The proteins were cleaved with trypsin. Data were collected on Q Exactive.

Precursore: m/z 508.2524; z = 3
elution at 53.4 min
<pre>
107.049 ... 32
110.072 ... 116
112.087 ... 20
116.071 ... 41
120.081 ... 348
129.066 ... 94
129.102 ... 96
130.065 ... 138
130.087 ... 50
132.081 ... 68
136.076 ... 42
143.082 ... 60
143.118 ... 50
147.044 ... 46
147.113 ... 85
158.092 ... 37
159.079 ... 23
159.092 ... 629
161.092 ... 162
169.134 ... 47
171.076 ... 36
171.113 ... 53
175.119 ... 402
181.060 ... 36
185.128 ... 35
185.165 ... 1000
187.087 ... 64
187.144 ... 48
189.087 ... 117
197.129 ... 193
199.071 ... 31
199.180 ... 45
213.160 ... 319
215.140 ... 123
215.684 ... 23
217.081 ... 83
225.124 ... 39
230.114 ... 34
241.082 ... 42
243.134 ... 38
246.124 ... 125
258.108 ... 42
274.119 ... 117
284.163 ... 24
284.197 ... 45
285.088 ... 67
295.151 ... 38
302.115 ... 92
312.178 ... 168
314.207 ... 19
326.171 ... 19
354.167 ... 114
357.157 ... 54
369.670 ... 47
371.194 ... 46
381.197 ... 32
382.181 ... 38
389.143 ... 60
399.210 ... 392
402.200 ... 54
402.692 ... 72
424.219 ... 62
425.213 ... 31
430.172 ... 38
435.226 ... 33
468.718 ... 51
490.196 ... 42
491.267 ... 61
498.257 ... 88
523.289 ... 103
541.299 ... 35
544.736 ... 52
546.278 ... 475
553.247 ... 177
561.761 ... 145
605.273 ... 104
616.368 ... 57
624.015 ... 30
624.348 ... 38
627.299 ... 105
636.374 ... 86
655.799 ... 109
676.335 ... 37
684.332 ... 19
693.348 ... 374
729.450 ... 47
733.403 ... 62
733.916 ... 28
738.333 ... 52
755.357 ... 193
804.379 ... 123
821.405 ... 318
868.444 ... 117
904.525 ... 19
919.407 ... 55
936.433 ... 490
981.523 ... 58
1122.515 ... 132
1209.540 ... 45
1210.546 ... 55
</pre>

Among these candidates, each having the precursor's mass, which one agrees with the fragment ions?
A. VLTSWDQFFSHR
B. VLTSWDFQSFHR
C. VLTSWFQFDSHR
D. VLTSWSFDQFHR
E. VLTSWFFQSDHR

The answer is A. Matches (b and y ions) = 15 for A, 13 for B, 12 for C, 12 for D and 11 for E.

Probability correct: 99%
Fragment assignments:
| m/z | ion |
|---|---|
| 110.07 | Imm-H |
| 112.09 | Imm-R-17 |
| 120.08 | Imm-F |
| 158.09 | y_1-17 |
| 159.09 | Imm-W |
| 161.09 | int TS-28 |
| 171.08 | int TS-18 |
| 175.12 | y_1 |
| 185.17 | a_2 |
| 187.14 | int LT-28 |
| 189.09 | int TS |
| 197.13 | int LT-18 |
| 213.16 | b_2 |
| 215.14 | int LT |
| 246.12 | int SW-28 |
| 274.12 | int SW |
| 295.15 | y_2-17 |
| 302.12 | int WD |
| 312.18 | y_2 |
| 314.21 | b_3 |
| 381.20 | y_3-18 |
| 382.18 | y_3-17 |
| 389.14 | int SWD |
| 399.21 | y_3 |
| 402.20 | y_6-18^2+ |
| 402.69 | y_6-17^2+ |
| 430.17 | int WDQ |
| 468.72 | y_7^2+ |
| 490.20 | int TSWD |
| 546.28 | y_4 |
| 553.25 | y_8-17^2+ |
| 561.76 | y_8^2+ |
| 605.27 | y_9^2+ |
| 655.80 | y_10^2+ |
| 684.33 | b_6-18 |
| 693.35 | y_5 |
| 804.38 | y_6-17 |
| 821.41 | y_6 |
| 919.41 | y_7-17 |
| 936.43 | y_7 |
| 1122.52 | y_8 |
| 1209.54 | y_9 |
| 1210.55 | y_9 isotope |
Probable co-eluting peptide: QELAVLLQEWHR, charge 3, m/z 507.94; its peaks: b_2 258.11, b_3 371.19, y_3 498.26, b_5 541.30, y_4 627.30, y_5 755.36, y_6 868.44, y_7 981.52